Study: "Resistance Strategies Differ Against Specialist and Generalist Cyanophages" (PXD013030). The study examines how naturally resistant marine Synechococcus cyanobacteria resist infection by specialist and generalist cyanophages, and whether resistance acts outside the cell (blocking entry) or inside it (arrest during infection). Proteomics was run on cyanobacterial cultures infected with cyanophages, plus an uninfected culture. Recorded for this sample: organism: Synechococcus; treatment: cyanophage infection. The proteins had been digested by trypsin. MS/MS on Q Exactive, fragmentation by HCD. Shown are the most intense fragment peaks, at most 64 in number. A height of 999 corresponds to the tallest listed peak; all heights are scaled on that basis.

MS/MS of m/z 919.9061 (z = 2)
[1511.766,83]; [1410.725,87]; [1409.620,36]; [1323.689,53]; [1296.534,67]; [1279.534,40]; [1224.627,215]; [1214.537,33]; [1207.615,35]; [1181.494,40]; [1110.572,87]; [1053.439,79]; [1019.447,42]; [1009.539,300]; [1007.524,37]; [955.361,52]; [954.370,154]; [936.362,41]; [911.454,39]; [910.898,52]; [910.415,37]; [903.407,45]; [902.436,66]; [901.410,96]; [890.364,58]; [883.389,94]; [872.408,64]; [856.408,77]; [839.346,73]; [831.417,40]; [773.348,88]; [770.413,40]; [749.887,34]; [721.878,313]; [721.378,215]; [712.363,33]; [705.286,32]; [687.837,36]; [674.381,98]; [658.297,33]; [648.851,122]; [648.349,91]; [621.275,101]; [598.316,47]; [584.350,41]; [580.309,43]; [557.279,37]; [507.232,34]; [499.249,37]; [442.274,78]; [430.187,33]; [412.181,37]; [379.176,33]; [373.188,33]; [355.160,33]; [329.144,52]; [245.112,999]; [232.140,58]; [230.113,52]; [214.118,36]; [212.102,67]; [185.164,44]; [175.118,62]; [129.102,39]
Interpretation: VNDTLDQVDW[Dioxidation]NQM[Oxidation]GR
Conf.: strong
Lower-ranked matches: none close
Theoretical neutral mass: 1837.7901 Da | Error: +4.1 ppm | Cleavages seen: 13 of 14 | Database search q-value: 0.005 | Order taken from the database: V1-N2
Fragment matches: 175.118: y1 | 214.118: b2 | 232.140: y2 | 329.144: b3 | 379.176: y3 | 412.181: b4-H2O | 430.187: b4 | 507.232: y4 | 557.279: y5-CH4SO | 621.275: y5 | 658.297: b6 | 839.346: y6 | 910.898: p-H2O 2+ | 936.362: y7-H2O | 954.370: y7 | 1053.439: y8 | 1181.494: y9 | 1296.534: y10